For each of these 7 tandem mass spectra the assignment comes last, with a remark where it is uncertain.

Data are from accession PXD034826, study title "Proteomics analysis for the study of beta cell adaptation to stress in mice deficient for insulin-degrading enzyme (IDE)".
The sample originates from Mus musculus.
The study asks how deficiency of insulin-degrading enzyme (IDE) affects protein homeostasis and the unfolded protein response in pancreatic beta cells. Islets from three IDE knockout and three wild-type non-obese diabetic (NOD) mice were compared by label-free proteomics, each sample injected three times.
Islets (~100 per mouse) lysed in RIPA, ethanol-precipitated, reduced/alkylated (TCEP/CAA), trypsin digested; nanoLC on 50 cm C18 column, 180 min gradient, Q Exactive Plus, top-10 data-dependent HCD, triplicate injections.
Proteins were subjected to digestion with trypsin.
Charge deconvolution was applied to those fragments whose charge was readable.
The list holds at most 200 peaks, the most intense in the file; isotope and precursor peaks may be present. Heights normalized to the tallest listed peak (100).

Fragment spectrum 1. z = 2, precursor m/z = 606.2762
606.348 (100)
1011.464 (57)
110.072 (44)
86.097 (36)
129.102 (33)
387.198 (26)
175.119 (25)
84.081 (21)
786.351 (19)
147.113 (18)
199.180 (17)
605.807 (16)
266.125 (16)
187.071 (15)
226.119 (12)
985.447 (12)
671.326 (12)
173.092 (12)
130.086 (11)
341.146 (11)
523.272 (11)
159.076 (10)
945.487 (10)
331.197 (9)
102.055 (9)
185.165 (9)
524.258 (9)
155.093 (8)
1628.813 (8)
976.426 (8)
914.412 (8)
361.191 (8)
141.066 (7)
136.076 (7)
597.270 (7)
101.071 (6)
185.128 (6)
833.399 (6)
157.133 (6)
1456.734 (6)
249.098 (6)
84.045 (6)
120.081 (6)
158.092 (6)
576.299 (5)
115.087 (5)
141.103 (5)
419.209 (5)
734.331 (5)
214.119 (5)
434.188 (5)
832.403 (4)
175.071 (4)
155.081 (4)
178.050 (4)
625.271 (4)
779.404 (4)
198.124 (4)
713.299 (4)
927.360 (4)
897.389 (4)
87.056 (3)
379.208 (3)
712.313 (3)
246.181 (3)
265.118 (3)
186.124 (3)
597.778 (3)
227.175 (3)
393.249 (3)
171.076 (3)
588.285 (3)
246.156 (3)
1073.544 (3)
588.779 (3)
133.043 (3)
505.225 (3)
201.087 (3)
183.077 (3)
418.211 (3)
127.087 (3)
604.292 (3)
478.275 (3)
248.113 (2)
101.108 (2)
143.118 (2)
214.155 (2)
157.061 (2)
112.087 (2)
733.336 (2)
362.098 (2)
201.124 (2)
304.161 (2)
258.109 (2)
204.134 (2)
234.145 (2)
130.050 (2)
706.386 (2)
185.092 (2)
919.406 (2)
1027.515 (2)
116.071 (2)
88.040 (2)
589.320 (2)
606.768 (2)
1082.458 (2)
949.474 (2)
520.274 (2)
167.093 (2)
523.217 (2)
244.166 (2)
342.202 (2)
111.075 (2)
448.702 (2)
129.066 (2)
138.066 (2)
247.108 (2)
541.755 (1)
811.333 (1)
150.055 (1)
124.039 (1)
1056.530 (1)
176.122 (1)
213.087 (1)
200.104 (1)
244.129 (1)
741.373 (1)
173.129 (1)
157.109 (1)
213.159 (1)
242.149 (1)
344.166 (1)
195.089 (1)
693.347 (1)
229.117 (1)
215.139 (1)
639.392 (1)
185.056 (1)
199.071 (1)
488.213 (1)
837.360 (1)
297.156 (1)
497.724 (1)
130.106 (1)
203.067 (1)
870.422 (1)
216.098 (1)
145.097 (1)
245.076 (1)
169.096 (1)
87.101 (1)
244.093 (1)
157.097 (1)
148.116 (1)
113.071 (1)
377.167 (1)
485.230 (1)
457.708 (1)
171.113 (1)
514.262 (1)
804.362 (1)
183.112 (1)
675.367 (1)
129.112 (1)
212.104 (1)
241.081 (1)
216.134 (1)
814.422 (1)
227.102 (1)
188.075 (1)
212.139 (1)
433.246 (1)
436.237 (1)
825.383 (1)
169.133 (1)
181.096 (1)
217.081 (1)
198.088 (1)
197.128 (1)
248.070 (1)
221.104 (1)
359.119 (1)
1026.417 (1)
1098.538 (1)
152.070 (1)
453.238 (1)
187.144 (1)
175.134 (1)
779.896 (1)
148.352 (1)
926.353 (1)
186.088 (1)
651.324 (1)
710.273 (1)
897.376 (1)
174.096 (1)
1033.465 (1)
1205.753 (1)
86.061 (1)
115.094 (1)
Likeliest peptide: EAPQDFHPDR
Certainty: 0.99
Other possibilities: none close
Theoretical neutral mass: 1210.5367 Da | Taxon: Mus musculus | Order taken from the database: P8-D9
Annotation: E-H2O immonium at 84.045; D immonium at 88.040; Q immonium at 101.071; a1 at 102.055; H immonium at 110.072; H immonium 13C at 111.075; R-NH3 immonium at 112.087; F immonium at 120.081; R immonium at 129.112; y1-H2O at 157.109; y1-NH3 at 158.092; a2 at 173.092; a2 13C at 174.096; y1 at 175.119; y1 13C at 176.122; b2-H2O at 183.077; b2 at 201.087; internal APQ at 297.156; internal PQD at 341.146; y3 at 387.198; y7-H2O^2+ at 448.702; y7^2+ at 457.708; internal PQDF at 488.213; y8-NH3^2+ at 497.724; b5-H2O at 523.217; y4 at 524.258; y9^2+ at 541.755; p-H2O^2+ at 597.270; internal PQDFH at 625.271; y5 at 671.326; y6 at 786.351; y7-NH3 at 897.389; y7 at 914.412; y8 at 1011.464

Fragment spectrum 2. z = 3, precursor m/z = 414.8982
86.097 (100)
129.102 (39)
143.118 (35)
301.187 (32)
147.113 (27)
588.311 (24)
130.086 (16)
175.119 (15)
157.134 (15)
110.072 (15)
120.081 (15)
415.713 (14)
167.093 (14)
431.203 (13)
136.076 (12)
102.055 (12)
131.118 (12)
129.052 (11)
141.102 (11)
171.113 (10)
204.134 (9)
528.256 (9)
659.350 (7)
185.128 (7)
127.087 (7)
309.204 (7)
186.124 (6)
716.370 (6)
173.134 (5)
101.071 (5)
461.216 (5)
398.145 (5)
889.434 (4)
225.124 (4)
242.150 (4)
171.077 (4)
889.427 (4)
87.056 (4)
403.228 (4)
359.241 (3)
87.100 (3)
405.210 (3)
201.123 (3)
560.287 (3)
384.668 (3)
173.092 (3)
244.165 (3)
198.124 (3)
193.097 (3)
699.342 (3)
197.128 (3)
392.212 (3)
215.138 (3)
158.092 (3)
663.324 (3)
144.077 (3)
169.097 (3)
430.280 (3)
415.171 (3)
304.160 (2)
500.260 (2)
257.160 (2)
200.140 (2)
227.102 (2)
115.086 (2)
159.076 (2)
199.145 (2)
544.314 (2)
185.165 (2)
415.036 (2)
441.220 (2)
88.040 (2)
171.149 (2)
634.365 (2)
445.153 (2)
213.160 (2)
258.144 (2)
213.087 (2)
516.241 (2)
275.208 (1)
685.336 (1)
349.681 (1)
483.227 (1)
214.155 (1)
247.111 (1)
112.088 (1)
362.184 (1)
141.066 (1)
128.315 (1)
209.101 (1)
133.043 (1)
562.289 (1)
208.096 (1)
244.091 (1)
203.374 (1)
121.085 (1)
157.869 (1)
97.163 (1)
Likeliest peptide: KTKPEDSRGPK
Certainty: 0.95
Other possibilities: none close
Theoretical neutral mass: 1241.6728 Da | Taxon: Mus musculus | Order taken from the database: K1-E5, S7-R8
Annotation: D immonium at 88.040; E immonium at 102.055; R-NH3 immonium at 112.088; y1-H2O at 129.102; y1-NH3 at 130.086; y1 at 147.113; b3-NH3^2+ at 171.113; y2 at 244.165; y3 at 301.187; b9^2+ at 500.260; y5 at 544.314; y6 at 659.350

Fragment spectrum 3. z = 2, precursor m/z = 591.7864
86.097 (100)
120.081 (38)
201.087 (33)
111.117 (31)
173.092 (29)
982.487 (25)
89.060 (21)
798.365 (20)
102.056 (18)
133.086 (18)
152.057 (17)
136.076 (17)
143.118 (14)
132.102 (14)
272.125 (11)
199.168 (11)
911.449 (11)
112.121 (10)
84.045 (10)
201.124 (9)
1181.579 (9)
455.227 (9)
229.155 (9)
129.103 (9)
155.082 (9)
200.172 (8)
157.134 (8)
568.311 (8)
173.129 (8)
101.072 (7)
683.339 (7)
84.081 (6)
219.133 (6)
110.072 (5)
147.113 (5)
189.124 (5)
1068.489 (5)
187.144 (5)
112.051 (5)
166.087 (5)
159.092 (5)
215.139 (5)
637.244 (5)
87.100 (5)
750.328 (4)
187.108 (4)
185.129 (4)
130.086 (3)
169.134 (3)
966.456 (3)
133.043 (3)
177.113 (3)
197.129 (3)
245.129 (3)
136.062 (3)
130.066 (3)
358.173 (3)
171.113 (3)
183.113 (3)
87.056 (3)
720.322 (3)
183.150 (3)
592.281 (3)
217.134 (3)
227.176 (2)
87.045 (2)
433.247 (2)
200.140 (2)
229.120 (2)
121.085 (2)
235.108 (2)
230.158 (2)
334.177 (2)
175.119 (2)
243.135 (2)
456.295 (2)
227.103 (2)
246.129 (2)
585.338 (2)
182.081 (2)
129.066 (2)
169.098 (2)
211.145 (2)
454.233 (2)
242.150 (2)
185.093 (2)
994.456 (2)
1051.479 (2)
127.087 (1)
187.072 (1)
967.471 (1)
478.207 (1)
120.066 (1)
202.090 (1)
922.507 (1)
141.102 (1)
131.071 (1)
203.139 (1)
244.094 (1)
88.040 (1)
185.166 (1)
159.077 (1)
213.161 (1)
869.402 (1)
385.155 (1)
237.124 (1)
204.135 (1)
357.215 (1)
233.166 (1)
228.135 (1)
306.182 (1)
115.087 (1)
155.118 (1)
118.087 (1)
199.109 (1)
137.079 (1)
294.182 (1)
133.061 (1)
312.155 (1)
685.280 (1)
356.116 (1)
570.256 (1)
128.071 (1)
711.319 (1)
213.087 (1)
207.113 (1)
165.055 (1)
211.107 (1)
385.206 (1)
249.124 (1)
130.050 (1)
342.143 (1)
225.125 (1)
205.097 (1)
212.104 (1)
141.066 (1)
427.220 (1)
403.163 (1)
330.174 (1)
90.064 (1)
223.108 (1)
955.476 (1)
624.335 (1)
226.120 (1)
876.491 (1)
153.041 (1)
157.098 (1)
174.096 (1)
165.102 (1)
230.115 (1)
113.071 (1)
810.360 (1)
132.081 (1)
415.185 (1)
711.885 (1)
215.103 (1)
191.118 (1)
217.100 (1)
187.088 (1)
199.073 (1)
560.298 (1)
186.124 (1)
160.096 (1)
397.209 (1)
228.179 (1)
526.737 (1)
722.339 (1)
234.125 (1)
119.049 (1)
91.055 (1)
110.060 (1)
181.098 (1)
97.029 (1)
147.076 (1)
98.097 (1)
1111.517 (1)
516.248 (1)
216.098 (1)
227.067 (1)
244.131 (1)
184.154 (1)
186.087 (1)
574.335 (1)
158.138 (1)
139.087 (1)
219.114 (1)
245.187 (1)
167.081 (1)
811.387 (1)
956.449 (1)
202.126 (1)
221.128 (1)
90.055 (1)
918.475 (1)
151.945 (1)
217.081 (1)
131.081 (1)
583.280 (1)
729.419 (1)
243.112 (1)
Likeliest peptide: EAARRC(cam)YEK
Certainty: 0.80
Other possibilities: none close
Annotation: E-H2O immonium at 84.045; K-NH3 immonium at 84.081; a1 at 102.056; y1-H2O at 129.103; y1-NH3 at 130.086; C(cam) immonium at 133.043; Y immonium at 136.076; Y immonium 13C at 137.079; y1 at 147.113; a2 at 173.092; a2 13C at 174.096; b2 at 201.087; b2 13C at 202.090; a3 at 244.131; b3 at 272.125; p-NH3^2+ at 583.280; y6 at 911.449; y7 at 982.487

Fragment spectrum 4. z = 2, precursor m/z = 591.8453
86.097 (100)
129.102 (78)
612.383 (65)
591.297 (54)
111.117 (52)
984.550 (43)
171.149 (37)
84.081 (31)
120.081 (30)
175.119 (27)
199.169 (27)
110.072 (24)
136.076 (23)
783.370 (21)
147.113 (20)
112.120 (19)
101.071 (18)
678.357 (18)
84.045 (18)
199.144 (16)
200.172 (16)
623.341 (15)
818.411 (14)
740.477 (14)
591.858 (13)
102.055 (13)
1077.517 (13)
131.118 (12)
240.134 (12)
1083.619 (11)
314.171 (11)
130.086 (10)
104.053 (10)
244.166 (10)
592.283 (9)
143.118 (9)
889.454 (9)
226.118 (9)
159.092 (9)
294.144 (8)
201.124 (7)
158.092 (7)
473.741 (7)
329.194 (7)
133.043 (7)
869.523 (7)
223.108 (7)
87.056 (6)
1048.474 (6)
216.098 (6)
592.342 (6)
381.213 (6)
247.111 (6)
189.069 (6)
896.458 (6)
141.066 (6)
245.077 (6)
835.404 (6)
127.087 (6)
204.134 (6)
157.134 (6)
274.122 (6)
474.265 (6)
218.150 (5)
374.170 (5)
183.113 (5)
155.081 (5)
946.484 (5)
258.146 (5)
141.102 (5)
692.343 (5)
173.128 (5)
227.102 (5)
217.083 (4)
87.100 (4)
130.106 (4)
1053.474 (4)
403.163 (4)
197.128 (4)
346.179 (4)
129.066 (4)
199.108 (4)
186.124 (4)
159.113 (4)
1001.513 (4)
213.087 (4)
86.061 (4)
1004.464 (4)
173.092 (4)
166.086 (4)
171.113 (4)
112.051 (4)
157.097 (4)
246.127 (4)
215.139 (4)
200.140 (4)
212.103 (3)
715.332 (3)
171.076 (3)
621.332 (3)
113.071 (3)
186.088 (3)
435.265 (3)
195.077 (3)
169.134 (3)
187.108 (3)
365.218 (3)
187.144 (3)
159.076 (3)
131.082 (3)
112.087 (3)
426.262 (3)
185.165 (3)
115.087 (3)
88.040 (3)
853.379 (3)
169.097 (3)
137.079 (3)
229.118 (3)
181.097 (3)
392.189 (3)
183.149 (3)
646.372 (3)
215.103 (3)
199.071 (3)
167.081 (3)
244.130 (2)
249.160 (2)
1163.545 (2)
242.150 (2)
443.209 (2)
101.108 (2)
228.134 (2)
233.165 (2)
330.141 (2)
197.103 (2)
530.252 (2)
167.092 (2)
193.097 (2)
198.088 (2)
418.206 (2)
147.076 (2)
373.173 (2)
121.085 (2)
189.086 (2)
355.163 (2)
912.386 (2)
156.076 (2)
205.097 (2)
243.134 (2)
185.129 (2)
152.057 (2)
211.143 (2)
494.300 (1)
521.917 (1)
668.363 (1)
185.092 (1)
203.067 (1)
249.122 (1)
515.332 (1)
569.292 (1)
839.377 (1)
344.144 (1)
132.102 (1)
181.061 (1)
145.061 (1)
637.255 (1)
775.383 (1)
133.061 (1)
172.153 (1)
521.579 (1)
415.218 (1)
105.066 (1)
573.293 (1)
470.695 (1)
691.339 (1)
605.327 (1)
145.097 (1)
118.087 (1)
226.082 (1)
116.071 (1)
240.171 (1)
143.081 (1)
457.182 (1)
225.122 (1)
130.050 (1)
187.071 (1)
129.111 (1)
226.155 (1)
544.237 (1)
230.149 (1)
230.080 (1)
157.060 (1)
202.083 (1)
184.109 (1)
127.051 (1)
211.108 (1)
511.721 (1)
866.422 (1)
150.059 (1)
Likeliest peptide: VVDEKPLNIR
Certainty: 0.99
Other possibilities: none close
Theoretical neutral mass: 1181.6768 Da | Taxon: Mus musculus | Order taken from the database: L7-I9
Annotation: E-H2O immonium at 84.045; K-NH3 immonium at 84.081; L/I immonium at 86.097; N immonium at 87.056; L/I immonium 13C at 87.100; D immonium at 88.040; K immonium at 101.108; E immonium at 102.055; R-NH3 immonium at 112.087; y1-NH3 at 158.092; a2 at 171.149; a2 13C at 172.153; y1 at 175.119; b2 at 199.144; b3 at 314.171; internal VDE at 344.144; internal DEK-H2O at 355.163; internal DEK at 373.173; y7-H2O^2+ at 426.262; y7^2+ at 435.265; y4 at 515.332; y5 at 612.383; b6 at 668.363; y6 at 740.477; y7 at 869.523; y8 at 984.550; y9 at 1083.619

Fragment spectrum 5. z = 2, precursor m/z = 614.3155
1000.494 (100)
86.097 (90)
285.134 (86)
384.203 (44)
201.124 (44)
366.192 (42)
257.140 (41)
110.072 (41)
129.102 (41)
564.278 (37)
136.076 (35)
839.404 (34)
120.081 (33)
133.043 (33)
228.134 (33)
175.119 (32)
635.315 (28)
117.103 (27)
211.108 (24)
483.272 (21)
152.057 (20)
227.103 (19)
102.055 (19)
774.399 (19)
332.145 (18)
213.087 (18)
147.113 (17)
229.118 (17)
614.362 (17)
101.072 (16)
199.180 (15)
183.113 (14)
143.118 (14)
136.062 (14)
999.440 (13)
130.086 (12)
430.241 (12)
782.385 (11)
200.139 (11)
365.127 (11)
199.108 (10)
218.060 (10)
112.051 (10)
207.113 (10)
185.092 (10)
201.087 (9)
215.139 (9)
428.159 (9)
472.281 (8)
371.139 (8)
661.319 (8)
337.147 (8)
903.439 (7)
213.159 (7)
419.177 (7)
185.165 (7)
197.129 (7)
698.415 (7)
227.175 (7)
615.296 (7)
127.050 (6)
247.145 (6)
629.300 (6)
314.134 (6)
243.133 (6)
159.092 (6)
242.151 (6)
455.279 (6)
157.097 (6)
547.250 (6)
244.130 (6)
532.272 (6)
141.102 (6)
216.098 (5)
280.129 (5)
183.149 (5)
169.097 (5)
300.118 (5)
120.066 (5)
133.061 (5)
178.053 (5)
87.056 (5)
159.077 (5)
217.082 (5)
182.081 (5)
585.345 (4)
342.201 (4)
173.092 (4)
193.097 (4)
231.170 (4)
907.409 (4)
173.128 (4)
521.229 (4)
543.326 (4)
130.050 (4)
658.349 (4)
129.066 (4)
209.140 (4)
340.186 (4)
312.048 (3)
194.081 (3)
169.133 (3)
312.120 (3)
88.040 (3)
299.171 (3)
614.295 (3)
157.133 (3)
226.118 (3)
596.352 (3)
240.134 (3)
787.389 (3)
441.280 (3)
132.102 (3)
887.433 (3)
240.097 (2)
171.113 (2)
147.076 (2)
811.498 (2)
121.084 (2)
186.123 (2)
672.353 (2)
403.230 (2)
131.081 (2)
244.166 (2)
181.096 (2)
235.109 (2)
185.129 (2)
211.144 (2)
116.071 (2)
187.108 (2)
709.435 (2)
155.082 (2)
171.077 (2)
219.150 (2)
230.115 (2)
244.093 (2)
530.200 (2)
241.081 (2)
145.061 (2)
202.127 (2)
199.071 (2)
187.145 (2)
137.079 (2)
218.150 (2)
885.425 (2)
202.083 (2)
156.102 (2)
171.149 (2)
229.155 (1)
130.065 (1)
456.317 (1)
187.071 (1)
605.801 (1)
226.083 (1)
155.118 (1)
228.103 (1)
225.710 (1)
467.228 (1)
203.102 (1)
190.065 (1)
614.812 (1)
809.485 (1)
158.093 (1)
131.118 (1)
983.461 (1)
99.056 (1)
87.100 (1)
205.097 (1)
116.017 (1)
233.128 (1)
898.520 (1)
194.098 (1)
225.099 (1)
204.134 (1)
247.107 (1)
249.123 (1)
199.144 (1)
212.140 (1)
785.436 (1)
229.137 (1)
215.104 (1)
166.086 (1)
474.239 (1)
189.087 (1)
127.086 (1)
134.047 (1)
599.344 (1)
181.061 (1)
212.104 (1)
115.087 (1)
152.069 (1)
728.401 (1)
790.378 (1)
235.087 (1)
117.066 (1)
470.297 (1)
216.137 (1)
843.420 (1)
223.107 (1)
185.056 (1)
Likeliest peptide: VQPEIEELDR
Certainty: 0.99
Other possibilities: none close
Theoretical neutral mass: 1226.6143 Da | Taxon: Mus musculus | Order taken from the database: V1-Q2, L8-D9
Annotation: L/I immonium at 86.097; L/I immonium 13C at 87.100; D immonium at 88.040; Q immonium at 101.072; E immonium at 102.055; y1-NH3 at 158.093; y1 at 175.119; a2 at 200.139; b2-NH3 at 211.108; b2 at 228.134; b2 13C at 229.137; internal PEI at 340.186; y3 at 403.230; y4 at 532.272; p-NH3^2+ at 605.801; y5 at 661.319; y6 at 774.399; y7-H2O at 885.425; y7 at 903.439; y8-NH3 at 983.461; y8 at 1000.494

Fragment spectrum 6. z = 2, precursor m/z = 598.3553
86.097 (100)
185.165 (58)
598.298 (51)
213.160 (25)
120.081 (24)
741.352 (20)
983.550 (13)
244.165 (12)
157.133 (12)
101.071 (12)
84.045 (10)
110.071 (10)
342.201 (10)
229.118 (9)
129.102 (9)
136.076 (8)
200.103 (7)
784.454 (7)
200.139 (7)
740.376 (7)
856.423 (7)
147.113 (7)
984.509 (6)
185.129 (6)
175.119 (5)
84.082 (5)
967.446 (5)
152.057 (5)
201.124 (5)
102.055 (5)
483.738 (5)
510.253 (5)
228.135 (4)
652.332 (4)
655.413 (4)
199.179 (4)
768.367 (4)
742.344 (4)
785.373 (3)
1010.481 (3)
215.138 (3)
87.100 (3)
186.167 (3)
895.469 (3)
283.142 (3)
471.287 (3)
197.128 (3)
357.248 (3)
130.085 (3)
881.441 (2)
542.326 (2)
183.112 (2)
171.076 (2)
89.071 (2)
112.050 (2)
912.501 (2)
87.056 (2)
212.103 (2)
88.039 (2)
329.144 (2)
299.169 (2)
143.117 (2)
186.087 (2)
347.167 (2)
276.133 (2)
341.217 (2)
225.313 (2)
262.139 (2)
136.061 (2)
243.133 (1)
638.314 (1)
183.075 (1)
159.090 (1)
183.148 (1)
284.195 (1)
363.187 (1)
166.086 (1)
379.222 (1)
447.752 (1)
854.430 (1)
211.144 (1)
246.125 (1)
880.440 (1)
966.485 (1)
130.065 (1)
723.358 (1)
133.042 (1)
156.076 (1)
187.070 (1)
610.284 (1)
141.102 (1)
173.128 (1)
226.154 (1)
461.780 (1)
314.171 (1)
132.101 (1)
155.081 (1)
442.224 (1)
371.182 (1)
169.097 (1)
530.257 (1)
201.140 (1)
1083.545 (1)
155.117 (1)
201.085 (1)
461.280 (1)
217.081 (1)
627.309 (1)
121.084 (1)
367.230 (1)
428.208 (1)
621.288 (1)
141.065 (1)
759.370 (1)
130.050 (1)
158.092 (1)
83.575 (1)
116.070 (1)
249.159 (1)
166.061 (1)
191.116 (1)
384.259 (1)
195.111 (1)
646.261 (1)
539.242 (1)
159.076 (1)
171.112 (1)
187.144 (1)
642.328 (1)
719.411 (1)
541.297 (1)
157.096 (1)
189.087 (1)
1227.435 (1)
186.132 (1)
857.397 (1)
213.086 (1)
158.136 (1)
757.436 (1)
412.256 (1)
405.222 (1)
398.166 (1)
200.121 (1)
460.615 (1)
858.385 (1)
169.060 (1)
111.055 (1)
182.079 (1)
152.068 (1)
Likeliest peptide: VIAQELANLPK
Certainty: 0.99
Other possibilities: none close
Theoretical neutral mass: 1194.6972 Da | Taxon: Mus musculus | Order taken from the database: V1-I2
Annotation: E-H2O immonium at 84.045; K-NH3 immonium at 84.082; L/I immonium at 86.097; N immonium at 87.056; L/I immonium 13C at 87.100; Q immonium at 101.071; E immonium at 102.055; y1-H2O at 129.102; y1-NH3 at 130.085; y1 at 147.113; internal IA-CO at 157.133; internal AN-CO at 158.092; internal IA-CO 13C at 158.136; internal LP-CO at 183.148; internal IA at 185.129; a2 at 185.165; internal AN at 186.087; internal IA 13C at 186.132; a2 13C at 186.167; internal AQ at 200.103; internal NL-CO at 200.139; internal NL-CO 13C at 201.140; internal LP at 211.144; b2 at 213.160; internal EL-CO at 215.138; y2-H2O at 226.154; internal NL at 228.135; internal EL at 243.133; y2 at 244.165; b3 at 284.195; internal LAN at 299.169; internal ELA at 314.171; internal AQE at 329.144; y3 at 357.248; a4 at 384.259; b4 at 412.256; y8-H2O^2+ at 447.752; y4 at 471.287; b5 at 541.297; y5 at 542.326; y6 at 655.413; y7 at 784.454; y8 at 912.501; y9 at 983.550

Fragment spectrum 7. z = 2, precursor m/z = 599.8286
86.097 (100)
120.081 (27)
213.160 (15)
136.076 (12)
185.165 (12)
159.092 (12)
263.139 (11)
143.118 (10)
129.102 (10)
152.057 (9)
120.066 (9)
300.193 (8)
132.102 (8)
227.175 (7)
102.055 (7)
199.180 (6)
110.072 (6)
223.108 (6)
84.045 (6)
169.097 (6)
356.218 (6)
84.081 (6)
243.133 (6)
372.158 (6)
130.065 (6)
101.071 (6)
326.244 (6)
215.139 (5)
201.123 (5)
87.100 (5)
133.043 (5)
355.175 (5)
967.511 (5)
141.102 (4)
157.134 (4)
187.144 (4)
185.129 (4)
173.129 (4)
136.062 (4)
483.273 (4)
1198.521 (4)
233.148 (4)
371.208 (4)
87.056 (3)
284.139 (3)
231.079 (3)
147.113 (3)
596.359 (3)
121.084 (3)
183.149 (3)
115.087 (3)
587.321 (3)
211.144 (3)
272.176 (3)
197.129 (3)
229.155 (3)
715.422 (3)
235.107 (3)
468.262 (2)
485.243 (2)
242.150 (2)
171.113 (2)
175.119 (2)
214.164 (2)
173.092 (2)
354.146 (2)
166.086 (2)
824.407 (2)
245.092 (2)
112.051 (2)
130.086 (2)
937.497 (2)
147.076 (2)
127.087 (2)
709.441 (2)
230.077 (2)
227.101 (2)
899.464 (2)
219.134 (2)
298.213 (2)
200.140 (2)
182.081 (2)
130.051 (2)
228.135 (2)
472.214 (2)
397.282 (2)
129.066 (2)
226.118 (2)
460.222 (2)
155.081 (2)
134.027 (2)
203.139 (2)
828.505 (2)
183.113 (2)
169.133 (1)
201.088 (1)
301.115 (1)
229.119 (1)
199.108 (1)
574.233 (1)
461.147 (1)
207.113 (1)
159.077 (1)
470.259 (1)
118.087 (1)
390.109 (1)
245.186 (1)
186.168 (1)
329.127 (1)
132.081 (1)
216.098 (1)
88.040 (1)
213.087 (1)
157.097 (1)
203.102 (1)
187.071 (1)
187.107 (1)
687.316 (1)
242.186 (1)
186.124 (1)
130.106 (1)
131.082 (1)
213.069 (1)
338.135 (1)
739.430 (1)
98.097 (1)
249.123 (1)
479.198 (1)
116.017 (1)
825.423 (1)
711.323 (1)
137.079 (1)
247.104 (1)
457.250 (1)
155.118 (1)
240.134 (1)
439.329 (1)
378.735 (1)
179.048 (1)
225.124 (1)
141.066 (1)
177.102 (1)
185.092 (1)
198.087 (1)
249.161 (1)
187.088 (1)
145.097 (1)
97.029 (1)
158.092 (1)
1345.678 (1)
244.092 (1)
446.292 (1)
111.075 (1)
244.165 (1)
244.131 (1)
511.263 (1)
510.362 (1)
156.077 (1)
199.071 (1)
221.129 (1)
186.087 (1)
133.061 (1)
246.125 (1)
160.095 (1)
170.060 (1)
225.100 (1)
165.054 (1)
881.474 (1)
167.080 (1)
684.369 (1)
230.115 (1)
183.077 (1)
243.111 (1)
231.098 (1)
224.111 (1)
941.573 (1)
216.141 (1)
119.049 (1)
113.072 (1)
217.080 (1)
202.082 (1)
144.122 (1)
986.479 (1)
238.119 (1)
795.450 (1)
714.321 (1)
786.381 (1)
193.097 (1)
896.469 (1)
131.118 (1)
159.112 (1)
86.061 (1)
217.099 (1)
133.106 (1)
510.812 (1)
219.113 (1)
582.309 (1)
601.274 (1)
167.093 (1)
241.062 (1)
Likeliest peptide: TVVC(cam)KHWLR
Certainty: 0.85
Other possibilities: none close
Theoretical neutral mass: 1197.6441 Da | Taxon: Mus musculus | Order taken from the database: T1-V2, K5-L8
Annotation: K-NH3 immonium at 84.081; L/I immonium at 86.097; L/I immonium 13C at 87.100; H immonium at 110.072; H immonium 13C at 111.075; C(cam) immonium at 133.043; y1-NH3 at 158.092; W immonium at 159.092; W immonium 13C at 160.095; a2 at 173.129; y1 at 175.119; b2-H2O at 183.113; b2 at 201.123; b3 at 300.193; y3-NH3 at 457.250; b4 at 460.222; y5 at 739.430; y6 at 899.464